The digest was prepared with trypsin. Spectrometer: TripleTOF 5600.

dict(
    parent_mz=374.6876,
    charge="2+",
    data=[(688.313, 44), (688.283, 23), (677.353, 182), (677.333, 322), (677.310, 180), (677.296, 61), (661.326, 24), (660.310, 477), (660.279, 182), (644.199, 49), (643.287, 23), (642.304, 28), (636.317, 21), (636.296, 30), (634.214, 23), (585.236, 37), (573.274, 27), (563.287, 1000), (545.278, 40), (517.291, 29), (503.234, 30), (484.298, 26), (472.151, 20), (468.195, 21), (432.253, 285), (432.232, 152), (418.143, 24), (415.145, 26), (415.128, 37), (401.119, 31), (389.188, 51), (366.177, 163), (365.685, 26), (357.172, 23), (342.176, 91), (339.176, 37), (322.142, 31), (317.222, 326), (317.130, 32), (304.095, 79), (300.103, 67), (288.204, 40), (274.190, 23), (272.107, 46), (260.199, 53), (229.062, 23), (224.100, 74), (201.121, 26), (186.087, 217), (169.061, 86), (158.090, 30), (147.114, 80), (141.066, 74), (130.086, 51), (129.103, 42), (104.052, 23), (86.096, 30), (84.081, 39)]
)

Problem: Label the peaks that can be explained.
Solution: 84.081: Imm-K-17, 86.096: Imm-L/I, 104.052: Imm-M, 129.103: y(1)-18, 130.086: y(1)-17, 147.114: y(1), 169.061: b(2)-17, 186.087: b(2), 260.199: y(2), 300.103: b(3)-17, 304.095: MDG internal, 317.130: b(3), 317.222: y(3), 339.176: y(6)^2+, 365.685: prec-18^2+, 366.177: prec-17^2+, 415.128: b(4)-17, 418.143: NMDG internal, 432.253: y(4), 472.151: b(5)-17, 545.278: y(5)-18, 563.287: y(5), 585.236: b(6)-17, 660.310: y(6)-17, 677.333: y(6)

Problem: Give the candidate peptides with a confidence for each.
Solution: ANMDGLK
Posterior probability: 99%
Not ruled out: none close

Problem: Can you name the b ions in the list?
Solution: b2 and b3.